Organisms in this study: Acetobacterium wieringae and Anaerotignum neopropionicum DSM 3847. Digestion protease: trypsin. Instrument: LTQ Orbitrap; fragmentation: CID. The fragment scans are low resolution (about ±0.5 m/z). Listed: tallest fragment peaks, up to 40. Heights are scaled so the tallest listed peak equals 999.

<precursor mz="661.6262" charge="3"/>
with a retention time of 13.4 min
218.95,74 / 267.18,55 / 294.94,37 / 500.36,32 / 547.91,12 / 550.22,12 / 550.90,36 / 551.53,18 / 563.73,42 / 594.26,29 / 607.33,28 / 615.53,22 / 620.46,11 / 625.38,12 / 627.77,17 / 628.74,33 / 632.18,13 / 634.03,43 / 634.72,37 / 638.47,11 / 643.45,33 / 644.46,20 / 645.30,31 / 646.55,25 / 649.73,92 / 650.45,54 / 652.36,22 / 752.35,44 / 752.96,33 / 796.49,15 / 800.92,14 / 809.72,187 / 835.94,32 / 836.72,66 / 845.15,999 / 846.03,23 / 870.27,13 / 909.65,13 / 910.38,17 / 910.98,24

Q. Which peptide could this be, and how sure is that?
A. {"YMANC[Carbamidomethyl]NETPEKPETNGK": "99%"}

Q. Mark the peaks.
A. 845.15 y_15 2+ | 809.72 y_14 2+ | 267.18 a_2 | 752.35 y_13 2+ | 294.94 b_2 | 550.90 y_10 2+ | 500.36 y_9 2+ | 645.30 y_6 | 615.53 y_11 2+

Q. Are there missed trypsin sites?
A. No, none.

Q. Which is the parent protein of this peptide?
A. Glutamate synthase [NADPH] small chain (gltD, A0A136WHL3, Anaerotignum neopropionicum), residues 125 to 141.

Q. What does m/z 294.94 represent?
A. That peak, m/z 294.94, is b_2: the first 2 residues (YM), charge 1+.

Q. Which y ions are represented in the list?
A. y6, y9, y10, y11, y13, y14 and y15.